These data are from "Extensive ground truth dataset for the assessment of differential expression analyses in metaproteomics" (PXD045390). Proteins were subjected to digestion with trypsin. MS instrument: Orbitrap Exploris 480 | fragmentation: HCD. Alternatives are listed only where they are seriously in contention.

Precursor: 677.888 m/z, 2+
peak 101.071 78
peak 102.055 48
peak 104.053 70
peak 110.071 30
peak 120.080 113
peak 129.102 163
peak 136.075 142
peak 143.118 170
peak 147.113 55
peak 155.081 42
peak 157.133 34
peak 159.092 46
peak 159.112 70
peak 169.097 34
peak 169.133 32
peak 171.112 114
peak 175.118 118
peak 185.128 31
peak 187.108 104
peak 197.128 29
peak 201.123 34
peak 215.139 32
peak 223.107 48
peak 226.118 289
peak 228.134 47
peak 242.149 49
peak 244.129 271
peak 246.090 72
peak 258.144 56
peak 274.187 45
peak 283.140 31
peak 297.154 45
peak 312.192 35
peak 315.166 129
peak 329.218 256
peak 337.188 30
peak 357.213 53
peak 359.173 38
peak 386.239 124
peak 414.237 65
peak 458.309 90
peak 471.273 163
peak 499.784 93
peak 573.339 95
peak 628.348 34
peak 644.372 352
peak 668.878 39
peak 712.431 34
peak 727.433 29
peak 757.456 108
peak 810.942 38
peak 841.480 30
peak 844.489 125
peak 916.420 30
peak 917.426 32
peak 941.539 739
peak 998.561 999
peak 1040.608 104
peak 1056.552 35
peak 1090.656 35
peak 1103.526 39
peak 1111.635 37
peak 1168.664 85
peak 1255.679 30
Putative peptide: VSGLGPSIADAIVR [50%] or VSGLGPSLADAIVR [50%]
Mass alone cannot separate the I and L versions.
Neutral mass: 1353.761 Da
Fragment assignments (top candidate):
143.118	GL-CO internal
155.081	GP internal
157.133	IA-CO internal
159.112	a2
169.097	b2-H2O
171.112	GL internal
175.118	y1
185.128	IA internal
187.108	b2
201.123	SI internal
226.118	b3-H2O
228.134	GLG internal
244.129	b3
258.144	SGL internal
274.187	y2
315.166	SGLG internal
329.218	a4
357.213	b4
386.239	a5
414.237	b5
458.309	y4
471.273	y9^2
499.784	y10^2
573.339	y5
628.348	y13^2
644.372	y6
668.878	prec-H2O^2
757.456	y7
844.489	y8
941.539	y9
998.561	y10
1111.635	y11
1168.664	y12